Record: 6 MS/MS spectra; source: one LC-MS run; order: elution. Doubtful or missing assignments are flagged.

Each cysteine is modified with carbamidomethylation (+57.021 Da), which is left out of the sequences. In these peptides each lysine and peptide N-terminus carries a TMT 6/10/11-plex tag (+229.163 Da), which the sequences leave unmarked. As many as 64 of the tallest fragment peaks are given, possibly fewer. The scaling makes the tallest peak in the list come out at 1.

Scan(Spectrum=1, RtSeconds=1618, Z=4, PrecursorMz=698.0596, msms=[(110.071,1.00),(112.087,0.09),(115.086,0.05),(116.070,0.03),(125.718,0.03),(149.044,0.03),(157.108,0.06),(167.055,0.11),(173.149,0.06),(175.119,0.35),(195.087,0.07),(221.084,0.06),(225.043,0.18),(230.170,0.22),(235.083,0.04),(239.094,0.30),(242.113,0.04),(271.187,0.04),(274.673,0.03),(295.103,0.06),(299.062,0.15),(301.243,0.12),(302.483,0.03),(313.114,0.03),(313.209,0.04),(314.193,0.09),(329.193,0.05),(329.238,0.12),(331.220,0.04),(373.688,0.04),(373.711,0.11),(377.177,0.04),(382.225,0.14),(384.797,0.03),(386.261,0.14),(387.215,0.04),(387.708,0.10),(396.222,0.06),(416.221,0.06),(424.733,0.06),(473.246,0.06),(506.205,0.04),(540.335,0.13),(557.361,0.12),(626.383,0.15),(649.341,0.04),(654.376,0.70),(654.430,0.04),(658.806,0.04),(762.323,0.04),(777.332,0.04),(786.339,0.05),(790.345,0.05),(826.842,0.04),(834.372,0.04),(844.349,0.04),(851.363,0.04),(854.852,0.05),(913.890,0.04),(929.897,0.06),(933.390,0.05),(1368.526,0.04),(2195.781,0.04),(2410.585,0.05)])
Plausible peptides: {"VGPGNHGTEGSGGERHSDT[Phospho]DSDRR": "25%", "VGPGNHGTEGSGGERHS[Phospho]DTDSDRR": "25%", "VGPGNHGTEGSGGERHSDTDS[Phospho]DRR": "20%", "VGPGNHGTEGS[Phospho]GGERHSDTDSDRR": "5%", "another sequence or form": "25%"}
Protein: Translocation protein SEC62 (SEC62, Q99442)
Peak labels under the best match: 175.12 -> y1, 331.22 -> y2, 329.24 -> b1, 386.26 -> b2, 540.34 -> b4, 654.38 -> b5, 396.22 -> b6 2+, 424.73 -> b7 2+, 157.11 -> y1-H2O, 313.21 -> y2-H2O, 314.19 -> y2-NH3, 387.22 -> b6-H2O 2+, 387.71 -> b6-NH3 2+, 416.22 -> b7-NH3 2+, 301.24 -> a1, 626.38 -> a5, 195.09 -> int. HG, 110.07 -> H immonium, 112.09 -> R-NH3 immonium, 230.17 -> tag ion

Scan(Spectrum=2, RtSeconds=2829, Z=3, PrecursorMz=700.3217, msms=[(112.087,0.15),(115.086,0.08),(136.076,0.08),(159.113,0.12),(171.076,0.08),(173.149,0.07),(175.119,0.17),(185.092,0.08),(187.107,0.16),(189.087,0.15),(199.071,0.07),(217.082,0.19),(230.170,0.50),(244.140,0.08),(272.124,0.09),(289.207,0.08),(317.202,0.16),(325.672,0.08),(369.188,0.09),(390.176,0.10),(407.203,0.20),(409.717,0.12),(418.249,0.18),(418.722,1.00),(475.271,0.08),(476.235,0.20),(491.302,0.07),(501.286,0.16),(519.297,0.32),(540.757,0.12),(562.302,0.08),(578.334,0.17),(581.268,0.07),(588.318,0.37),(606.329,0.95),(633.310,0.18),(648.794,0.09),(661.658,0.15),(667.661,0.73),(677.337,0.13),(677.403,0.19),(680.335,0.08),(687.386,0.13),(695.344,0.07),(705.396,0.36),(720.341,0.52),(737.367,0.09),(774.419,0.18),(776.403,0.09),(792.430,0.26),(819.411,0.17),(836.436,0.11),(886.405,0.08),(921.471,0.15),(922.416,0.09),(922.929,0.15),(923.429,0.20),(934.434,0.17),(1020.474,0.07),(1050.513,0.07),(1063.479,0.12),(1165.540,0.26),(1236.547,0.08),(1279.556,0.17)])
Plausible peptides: {"STTSVSEEDVSSRYS[Phospho]R": "95%"}
Protein: PRKC apoptosis WT1 regulator protein (PAWR, Q96IZ0); Residues whose order the peaks leave open: V10-S15
Peak labels: 175.12 -> y1, 317.20 -> b1, 418.25 -> b2, 519.30 -> b3, 606.33 -> b4, 705.40 -> b5, 792.43 -> b6, 921.47 -> b7, 1050.51 -> b8, 1165.54 -> b9, 244.14 -> y2-H3PO4, 407.20 -> y3-H3PO4, 325.67 -> y5-H3PO4 2+, 737.37 -> y6-H3PO4, 369.19 -> y6-H3PO4 2+, 836.44 -> y7-H3PO4, 418.72 -> y7-H3PO4 2+, 476.24 -> y8-H3PO4 2+, 540.76 -> y9-H3PO4 2+, 648.79 -> y11-H3PO4 2+, 501.29 -> b3-H2O, 588.32 -> b4-H2O, 687.39 -> b5-H2O, 774.42 -> b6-H2O, 289.21 -> a1, 491.30 -> a3, 578.33 -> a4, 677.40 -> a5, 667.66 -> precursor-H3PO4 3+, 159.11 -> int. SV-CO, 171.08 -> int. TS-H2O, 187.11 -> int. SV, 189.09 -> int. TS, 199.07 -> int. SE-H2O, 217.08 -> int. SE, 112.09 -> R-NH3 immonium, 136.08 -> Y immonium, 230.17 -> tag ion

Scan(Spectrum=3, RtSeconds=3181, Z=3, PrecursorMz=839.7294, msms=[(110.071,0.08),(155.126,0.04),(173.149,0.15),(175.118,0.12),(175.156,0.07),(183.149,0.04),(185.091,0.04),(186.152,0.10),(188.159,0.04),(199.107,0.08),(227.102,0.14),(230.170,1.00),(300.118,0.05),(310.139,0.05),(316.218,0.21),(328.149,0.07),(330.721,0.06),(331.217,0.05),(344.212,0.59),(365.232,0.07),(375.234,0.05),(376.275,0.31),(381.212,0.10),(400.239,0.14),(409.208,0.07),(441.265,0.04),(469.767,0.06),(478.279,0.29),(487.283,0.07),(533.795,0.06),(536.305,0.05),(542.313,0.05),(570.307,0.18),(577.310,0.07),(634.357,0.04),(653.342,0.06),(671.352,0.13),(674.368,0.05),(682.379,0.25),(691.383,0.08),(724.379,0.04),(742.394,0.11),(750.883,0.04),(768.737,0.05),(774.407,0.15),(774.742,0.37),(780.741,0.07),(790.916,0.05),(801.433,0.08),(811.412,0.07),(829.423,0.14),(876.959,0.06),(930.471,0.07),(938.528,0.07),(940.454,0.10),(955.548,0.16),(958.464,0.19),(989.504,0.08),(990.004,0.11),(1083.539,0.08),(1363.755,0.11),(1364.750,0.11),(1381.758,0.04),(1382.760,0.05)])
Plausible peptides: {"NPETASEPLS[Phospho]EPES[Phospho]QRK": "85%", "NPETAS[Phospho]EPLSEPES[Phospho]QRK": "15%"}
Protein: Mitoguardin 2 (MIGA2, Q7L4E1); Residues whose order the peaks leave open: P8-S14, Q15-R16
Peak labels under the best match: 376.28 -> y1, 330.72 -> y3 2+, 344.21 -> b1, 441.27 -> b2, 570.31 -> b3, 671.35 -> b4, 742.39 -> b5, 829.42 -> b6, 958.46 -> b7, 365.23 -> y4-H3PO4 2+, 955.55 -> y6-H3PO4, 478.28 -> y6-H3PO4 2+, 653.34 -> b4-H2O, 724.38 -> b5-H2O, 811.41 -> b6-H2O, 940.45 -> b7-H2O, 316.22 -> a1, 542.31 -> a3, 801.43 -> a6, 930.47 -> a7, 310.14 -> int. PET-H2O, 328.15 -> int. PET, 230.17 -> tag ion

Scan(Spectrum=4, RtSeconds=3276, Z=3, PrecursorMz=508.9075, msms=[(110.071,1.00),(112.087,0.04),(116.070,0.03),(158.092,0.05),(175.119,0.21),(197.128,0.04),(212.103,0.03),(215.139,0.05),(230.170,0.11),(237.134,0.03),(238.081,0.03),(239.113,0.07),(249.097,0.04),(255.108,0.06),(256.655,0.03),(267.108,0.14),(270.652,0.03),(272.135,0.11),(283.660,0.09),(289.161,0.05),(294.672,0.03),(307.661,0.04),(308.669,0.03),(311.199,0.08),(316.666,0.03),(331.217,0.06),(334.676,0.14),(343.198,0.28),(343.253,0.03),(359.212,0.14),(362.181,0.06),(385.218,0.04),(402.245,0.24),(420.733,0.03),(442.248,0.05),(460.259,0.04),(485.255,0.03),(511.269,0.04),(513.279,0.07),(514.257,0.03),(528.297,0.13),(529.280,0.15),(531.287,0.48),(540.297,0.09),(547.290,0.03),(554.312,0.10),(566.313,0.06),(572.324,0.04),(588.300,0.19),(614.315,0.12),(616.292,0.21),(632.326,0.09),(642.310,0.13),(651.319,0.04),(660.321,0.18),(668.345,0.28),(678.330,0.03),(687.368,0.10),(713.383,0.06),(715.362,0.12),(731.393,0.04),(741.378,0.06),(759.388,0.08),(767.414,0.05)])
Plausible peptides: {"ETS[Phospho]MVHELNR": "95%"}
Protein: Protein transport protein Sec61 subunit alpha isoform 1 (SEC61A1, P61619); Residues whose order the peaks leave open: S3-M4
Peak labels: 175.12 -> y1, 289.16 -> y2, 402.25 -> y3, 531.29 -> y4, 668.35 -> y5, 334.68 -> y5 2+, 767.41 -> y6, 359.21 -> b1, 460.26 -> b2, 158.09 -> y1-NH3, 272.14 -> y2-NH3, 385.22 -> y3-NH3, 513.28 -> y4-H2O, 514.26 -> y4-NH3, 651.32 -> y5-NH3, 442.25 -> b2-H2O, 529.28 -> b3-H3PO4, 660.32 -> b4-H3PO4, 759.39 -> b5-H3PO4, 331.22 -> a1, 237.13 -> int. VH, 239.11 -> int. HE-CO, 249.10 -> int. HE-H2O, 267.11 -> int. HE, 110.07 -> H immonium, 112.09 -> R-NH3 immonium, 230.17 -> tag ion

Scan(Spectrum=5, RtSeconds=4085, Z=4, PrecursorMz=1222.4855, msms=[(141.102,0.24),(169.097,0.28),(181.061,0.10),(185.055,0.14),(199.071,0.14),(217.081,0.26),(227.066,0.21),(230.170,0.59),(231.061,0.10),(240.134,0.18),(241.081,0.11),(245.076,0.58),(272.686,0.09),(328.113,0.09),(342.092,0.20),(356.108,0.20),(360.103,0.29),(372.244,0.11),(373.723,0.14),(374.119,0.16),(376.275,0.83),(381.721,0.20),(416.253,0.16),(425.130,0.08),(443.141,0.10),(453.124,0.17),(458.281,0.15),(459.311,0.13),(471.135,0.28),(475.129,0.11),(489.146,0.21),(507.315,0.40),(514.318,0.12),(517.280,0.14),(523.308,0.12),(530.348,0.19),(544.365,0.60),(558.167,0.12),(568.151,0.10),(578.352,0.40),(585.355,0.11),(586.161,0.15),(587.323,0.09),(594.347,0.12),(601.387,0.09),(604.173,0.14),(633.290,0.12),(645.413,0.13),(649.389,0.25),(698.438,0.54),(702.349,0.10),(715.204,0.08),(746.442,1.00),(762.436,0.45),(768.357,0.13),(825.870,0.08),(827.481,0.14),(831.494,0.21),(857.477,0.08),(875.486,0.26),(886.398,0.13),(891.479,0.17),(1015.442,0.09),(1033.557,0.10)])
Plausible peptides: {"KEDSDEEEDDDS[Phospho]EEDEEDDEDEDEDEDEIEPAAMK": "90%"}
Protein: Nucleolin (NCL, P19338); Residues whose order the peaks leave open: K1-D3, S4-D5, E6-D9, D11-I29
Peak labels: 376.28 -> y1, 507.32 -> y2, 578.35 -> y3, 649.39 -> y4, 746.44 -> y5, 373.72 -> y5 2+, 875.49 -> y6, 831.49 -> b3, 416.25 -> b3 2+, 1033.56 -> b5, 517.28 -> b5 2+, 768.36 -> b9 2+, 825.87 -> b10 2+, 857.48 -> y6-H2O, 240.13 -> int. PAA, 342.09 -> int. EDD-H2O, 356.11 -> int. DEE-H2O, 360.10 -> int. EDD, 374.12 -> int. DEE, 475.13 -> int. EDDD, 489.15 -> int. EEDD, 230.17 -> tag ion

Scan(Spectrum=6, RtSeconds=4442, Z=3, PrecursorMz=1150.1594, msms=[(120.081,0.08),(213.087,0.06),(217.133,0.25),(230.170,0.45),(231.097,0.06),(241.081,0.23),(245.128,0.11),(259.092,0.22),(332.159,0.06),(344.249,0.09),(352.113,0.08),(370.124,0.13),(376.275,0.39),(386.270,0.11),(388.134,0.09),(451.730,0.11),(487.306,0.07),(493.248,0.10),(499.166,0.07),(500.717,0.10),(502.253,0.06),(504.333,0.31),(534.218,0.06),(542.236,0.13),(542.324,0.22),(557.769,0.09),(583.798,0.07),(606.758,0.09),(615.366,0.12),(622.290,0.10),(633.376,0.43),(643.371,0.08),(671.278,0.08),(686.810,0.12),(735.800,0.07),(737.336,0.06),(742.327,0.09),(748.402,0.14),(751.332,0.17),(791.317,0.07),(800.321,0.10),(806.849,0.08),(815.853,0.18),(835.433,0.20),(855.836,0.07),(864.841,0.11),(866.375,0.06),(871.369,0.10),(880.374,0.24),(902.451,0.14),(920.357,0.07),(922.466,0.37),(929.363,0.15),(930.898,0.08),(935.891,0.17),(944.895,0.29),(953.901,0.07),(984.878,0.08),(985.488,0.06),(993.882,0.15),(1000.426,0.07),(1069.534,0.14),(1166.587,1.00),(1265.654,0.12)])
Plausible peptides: {"RSS[Phospho]TSGDT[Phospho]EEEEEEEVVPFSSDEQK": "50%", "RS[Phospho]STSGDT[Phospho]EEEEEEEVVPFSSDEQK": "30%", "RSSTS[Phospho]GDT[Phospho]EEEEEEEVVPFSSDEQK": "10%", "RSST[Phospho]SGDT[Phospho]EEEEEEEVVPFSSDEQK": "5%"}
Protein: Zinc finger protein 185 (ZNF185, O15231)
Peak labels under the best match: 376.28 -> y1, 504.33 -> y2, 633.38 -> y3, 748.40 -> y4, 835.43 -> y5, 922.47 -> y6, 1069.53 -> y7, 1166.59 -> y8, 583.80 -> y8 2+, 1265.65 -> y9, 386.27 -> b1, 1000.43 -> b7, 500.72 -> b7 2+, 487.31 -> y2-NH3, 615.37 -> y3-H2O, 542.32 -> b3-H3PO4, 622.29 -> b3-H2O, 643.37 -> b4-H3PO4, 902.45 -> b7-H3PO4, 451.73 -> b7-H3PO4 2+, 542.24 -> b8-H3PO4 2+, 606.76 -> b9-H3PO4 2+, 671.28 -> b10-H3PO4 2+, 735.80 -> b11-H3PO4 2+, 800.32 -> b12-H3PO4 2+, 864.84 -> b13-H3PO4 2+, 929.36 -> b14-H3PO4 2+, 993.88 -> b15-H3PO4 2+, 217.13 -> int. PF-CO, 231.10 -> int. EE-CO, 241.08 -> int. EE-H2O, 245.13 -> int. PF, 259.09 -> int. EE, 332.16 -> int. PFS, 370.12 -> int. EEE-H2O, 388.13 -> int. EEE, 534.22 -> int. PFSSD, 120.08 -> F immonium, 230.17 -> tag ion

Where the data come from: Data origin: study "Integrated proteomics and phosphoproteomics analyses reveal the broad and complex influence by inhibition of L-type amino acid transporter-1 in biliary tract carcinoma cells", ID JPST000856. The sample material stems from Homo sapiens. The sample: strain: KKU-055; material: biliary tract cancer cells; extract: IMAC phosphopeptide enrichment. Proteolysis: trypsin. The instrument used was Q Exactive.